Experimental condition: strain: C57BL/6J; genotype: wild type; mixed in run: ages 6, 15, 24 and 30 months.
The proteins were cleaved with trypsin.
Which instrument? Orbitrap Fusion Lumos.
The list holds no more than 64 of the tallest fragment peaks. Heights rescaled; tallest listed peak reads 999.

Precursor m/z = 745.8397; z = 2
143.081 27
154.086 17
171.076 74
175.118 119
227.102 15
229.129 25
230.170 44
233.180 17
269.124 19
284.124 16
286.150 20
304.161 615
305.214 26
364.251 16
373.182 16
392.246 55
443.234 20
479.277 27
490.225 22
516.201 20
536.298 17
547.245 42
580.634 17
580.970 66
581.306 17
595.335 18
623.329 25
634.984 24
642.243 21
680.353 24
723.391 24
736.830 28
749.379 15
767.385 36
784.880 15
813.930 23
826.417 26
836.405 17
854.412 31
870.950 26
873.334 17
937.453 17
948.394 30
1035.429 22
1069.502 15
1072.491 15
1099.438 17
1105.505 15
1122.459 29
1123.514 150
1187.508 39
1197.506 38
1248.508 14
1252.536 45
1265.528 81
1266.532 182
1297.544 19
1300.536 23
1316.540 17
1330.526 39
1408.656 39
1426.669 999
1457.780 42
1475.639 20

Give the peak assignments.
175.12: y1, 304.16: y2, 490.23: y4, 1099.44: y11, 392.25: b1, 479.28: b2, 536.30: b3, 623.33: b4, 680.35: b5, 767.39: b6, 854.41: b7, 1072.49: b9, 1187.51: b10, 1316.54: b11, 286.15: y2-H2O, 948.39: y10-CH4SO, 1035.43: y11-CH4SO, 749.38: b6-H2O, 836.41: b7-H2O, 937.45: b8-CH4SO, 1123.51: b10-CH4SO, 364.25: a1, 595.34: a4, 826.42: a7, 736.83: precursor-H2O 2+, 305.21: whole tag

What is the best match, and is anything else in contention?
#1 [TMTpro]-SSGSGSSM[Oxidation]ADER 0.99